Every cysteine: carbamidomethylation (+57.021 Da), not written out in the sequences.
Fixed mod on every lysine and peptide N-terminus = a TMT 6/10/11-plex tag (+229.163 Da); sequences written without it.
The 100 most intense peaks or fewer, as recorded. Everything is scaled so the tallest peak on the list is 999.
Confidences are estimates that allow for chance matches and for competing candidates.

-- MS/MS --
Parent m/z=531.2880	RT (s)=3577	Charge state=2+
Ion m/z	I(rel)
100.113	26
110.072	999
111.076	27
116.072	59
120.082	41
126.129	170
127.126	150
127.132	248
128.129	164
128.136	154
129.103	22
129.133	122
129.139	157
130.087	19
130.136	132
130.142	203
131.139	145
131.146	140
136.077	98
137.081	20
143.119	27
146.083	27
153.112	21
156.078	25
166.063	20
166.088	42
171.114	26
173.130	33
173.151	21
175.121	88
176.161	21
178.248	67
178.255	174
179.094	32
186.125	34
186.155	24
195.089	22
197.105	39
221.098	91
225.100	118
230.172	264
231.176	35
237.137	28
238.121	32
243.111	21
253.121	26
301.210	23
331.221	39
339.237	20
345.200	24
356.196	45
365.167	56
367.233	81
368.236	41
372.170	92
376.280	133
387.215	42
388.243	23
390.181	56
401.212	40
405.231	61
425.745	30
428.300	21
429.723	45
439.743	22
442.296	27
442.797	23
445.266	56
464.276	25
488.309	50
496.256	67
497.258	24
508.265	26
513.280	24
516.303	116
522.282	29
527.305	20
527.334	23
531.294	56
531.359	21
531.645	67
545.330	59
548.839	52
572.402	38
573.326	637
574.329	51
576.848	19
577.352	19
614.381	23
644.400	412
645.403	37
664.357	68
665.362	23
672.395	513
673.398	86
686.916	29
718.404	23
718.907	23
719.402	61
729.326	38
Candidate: TGGAGVHSF 99%
PTMs: only the fixed ones; Molecular formula: C44[13C]4H73N12[15N]O14; Calculated mass: 1060.5504 Da; Precursor mass error: +10.4 ppm; Cleavages seen: 8 of 8; Measured neutral mass: 1060.561 Da; Residues whose order the peaks leave open: none
Identified fragments:
| m/z | ion |
|---|---|
| 166.088 | y1+ +F |
| 253.121 | y2+ +S |
| 390.181 | y3+ +H |
| 331.221 | b1+ +T |
| 388.243 | b2+ +G |
| 445.266 | b3+ +G |
| 516.303 | b4+ +A |
| 573.326 | b5+ +G |
| 672.395 | b6+ +V |
| 405.231 | b7++ +H |
| 372.170 | y3-H2O+ |
| 439.743 | b8-H2O++ |
| 488.309 | a4+ |
| 545.330 | a5+ |
| 644.400 | a6+ |
| 522.282 | prec-H2O++ |
| 197.105 | int. HS-CO |
| 225.100 | int. HS |
| 237.137 | int. VH |
| 243.111 | int. GGAG |
| 110.072 | immonium H |
| 120.082 | immonium F |
| 230.172 | whole tag |
| 126.129 | reporter |
| 127.126 | reporter |
| 127.132 | reporter |
| 128.129 | reporter |
| 128.136 | reporter |
| 129.133 | reporter |
| 129.139 | reporter |
| 130.136 | reporter |
| 130.142 | reporter |
| 131.139 | reporter |
| 131.146 | reporter |
| 111.076 | immonium H M+1 |
| 231.176 | whole tag M+1 |
| 574.329 | b5+ M+1 |
| 645.403 | a6+ M+1 |
| 673.398 | b6+ M+1 |

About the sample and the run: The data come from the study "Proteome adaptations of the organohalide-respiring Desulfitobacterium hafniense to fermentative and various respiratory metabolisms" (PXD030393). The sample was sourced from Desulfitobacterium hafniense DCB-2. Sample details: strain: DCB-2; material: cells; extract: OFF-Gel peptide fraction; fraction: 09. The proteins had been digested by trypsin. Spectra were acquired by HCD fragmentation; the instrument was Orbitrap Fusion Lumos.